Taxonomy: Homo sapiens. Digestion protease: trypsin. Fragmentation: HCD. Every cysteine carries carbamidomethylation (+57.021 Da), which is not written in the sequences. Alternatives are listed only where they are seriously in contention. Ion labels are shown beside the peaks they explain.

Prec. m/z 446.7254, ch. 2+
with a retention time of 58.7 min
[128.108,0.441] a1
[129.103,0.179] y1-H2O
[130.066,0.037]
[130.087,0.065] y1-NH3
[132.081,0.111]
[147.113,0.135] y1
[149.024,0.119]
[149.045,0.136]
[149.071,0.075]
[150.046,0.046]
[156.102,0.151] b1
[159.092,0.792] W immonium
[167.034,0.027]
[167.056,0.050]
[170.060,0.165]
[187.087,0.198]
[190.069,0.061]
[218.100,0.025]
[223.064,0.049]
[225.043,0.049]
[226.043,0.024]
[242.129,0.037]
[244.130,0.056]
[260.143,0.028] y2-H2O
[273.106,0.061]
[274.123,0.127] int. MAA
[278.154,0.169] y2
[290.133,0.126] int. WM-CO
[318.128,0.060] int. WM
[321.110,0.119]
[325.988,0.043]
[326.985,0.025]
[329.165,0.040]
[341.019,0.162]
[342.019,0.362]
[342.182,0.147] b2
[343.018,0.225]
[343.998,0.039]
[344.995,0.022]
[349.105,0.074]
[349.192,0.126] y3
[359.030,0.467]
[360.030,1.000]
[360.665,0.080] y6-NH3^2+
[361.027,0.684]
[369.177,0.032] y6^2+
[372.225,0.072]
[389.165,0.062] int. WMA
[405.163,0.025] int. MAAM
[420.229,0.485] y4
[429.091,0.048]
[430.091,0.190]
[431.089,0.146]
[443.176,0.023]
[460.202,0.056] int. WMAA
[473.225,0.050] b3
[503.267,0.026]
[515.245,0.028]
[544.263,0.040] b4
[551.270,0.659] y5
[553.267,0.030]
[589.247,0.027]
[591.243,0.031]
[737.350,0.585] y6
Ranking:
1. [+42.0106]-LWMAAMK, probability 99%
Modifications: acetylation on the N-terminus | Formula: C41H65N9O9S2 | Calculated monoisotopic mass: 891.4347 Da | Mass error: +1.8 ppm | Cleavages seen: 6 of 6 | Protein: Glutathione S-transferase omega-1 (GSTO1, P78417) | Residues: 201-207